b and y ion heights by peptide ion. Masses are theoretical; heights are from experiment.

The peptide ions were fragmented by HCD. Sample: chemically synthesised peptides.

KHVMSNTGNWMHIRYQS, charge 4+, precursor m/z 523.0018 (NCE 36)
m=106.050 i=100 y1+
m=266.161 i=24 b2+
m=349.176 i=19 b6++
m=365.230 i=44 b3+
m=399.700 i=40 b7++
m=402.212 i=36 y6++
m=431.205 i=5 y10+++
m=467.732 i=9 y7++
m=485.232 i=7 b9++
m=496.270 i=24 b4+
m=553.273 i=58 y4+
m=560.771 i=14 y8++
m=583.302 i=20 b5+
m=617.793 i=21 y9++
m=646.304 i=59 y10++
m=654.302 i=10 y16+++
m=666.357 i=54 y5+
m=696.828 i=32 y11++
m=697.345 i=42 b6+
m=753.849 i=10 y12++
m=797.365 i=9 y13++
m=803.416 i=76 y6+
m=934.456 i=22 y7+
m=1120.536 i=8 y8+

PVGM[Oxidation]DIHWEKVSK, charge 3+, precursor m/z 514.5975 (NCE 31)
m=147.113 i=15 y1+
m=197.128 i=30 b2+
m=234.145 i=35 y2+
m=254.150 i=3 b3+
m=333.213 i=12 y3+
m=383.681 i=7 b7++
m=388.719 i=3 y6++
m=401.185 i=1 b4+
m=457.248 i=29 y7++
m=461.308 i=12 y4+
m=513.790 i=49 y8++
m=516.212 i=33 b5+
m=541.242 i=5 b9++
m=571.304 i=6 y9++
m=590.351 i=16 y5+
m=605.290 i=8 b10++
m=629.296 i=9 b6+
m=644.821 i=5 y10++
m=654.824 i=6 b11++
m=673.332 i=100 y11++
m=722.866 i=58 y12++
m=766.355 i=7 b7+
m=776.430 i=51 y6+
m=913.489 i=24 y7+
m=1026.573 i=2 y8+
m=1141.600 i=4 y9+

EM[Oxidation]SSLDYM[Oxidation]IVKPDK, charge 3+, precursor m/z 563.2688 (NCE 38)
m=147.113 i=34 y1+
m=262.140 i=16 y2+
m=277.085 i=7 b2+
m=293.682 i=1 y5++
m=350.224 i=1 y6++
m=359.193 i=100 y3+
m=423.741 i=5 y7++
m=487.287 i=39 y4+
m=505.273 i=8 y8++
m=586.356 i=25 y5+
m=619.328 i=4 y10++
m=662.844 i=4 y11++
m=679.260 i=4 b6+
m=699.440 i=24 y6+
m=706.361 i=2 y12++
m=846.475 i=10 y7+
m=1009.539 i=6 y8+
m=1124.566 i=5 y9+

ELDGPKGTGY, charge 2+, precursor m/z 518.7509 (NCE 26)
m=182.081 i=79 y1+
m=239.103 i=59 y2+
m=243.134 i=19 b2+
m=311.663 i=4 y6++
m=340.150 i=18 y3+
m=358.161 i=2 b3+
m=397.172 i=8 y4+
m=397.688 i=6 y8++
m=525.267 i=3 y5+
m=622.320 i=34 y6+
m=679.341 i=58 y7+
m=697.352 i=1 b7+
m=794.368 i=100 y8+
m=798.399 i=11 b8+
m=855.421 i=17 b9+
m=907.452 i=4 y9+

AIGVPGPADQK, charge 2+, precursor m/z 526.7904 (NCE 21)
m=147.113 i=1 y1+
m=185.128 i=10 b2+
m=242.150 i=16 b3+
m=275.171 i=1 y2+
m=341.218 i=38 b4+
m=356.685 i=8 y7++
m=390.198 i=1 y3+
m=406.219 i=1 y8++
m=434.730 i=1 y9++
m=438.271 i=1 b5+
m=558.288 i=1 y5+
m=615.310 i=1 y6+
m=712.362 i=100 y7+
m=778.409 i=1 b9+
m=811.431 i=1 y8+
m=868.452 i=11 y9+
m=906.468 i=1 b10+

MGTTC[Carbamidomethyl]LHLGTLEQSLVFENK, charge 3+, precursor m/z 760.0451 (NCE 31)
m=147.113 i=45 y1+
m=189.069 i=14 b2+
m=261.156 i=78 y2+
m=390.198 i=16 y3+
m=391.165 i=13 b4+
m=537.267 i=100 y4+
m=636.335 i=77 y5+
m=749.419 i=43 y6+
m=836.451 i=79 y7+
m=871.434 i=11 b16++
m=964.510 i=48 y8+
m=1072.491 i=15 b10+
m=1074.044 i=53 y19++
m=1093.552 i=38 y9+
m=1314.618 i=18 b12+
m=1364.706 i=17 y12+

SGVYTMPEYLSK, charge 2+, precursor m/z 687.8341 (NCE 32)
m=145.061 i=5 b2+
m=147.113 i=6 y1+
m=234.145 i=12 y2+
m=244.129 i=41 b3+
m=347.229 i=10 y3+
m=368.697 i=2 y6++
m=407.193 i=5 b4+
m=434.218 i=2 y7++
m=508.240 i=5 b5+
m=510.292 i=17 y4+
m=639.335 i=3 y5+
m=736.388 i=100 y6+
m=867.428 i=35 y7+
m=968.476 i=45 y8+
m=1131.539 i=34 y9+
m=1230.608 i=1 y10+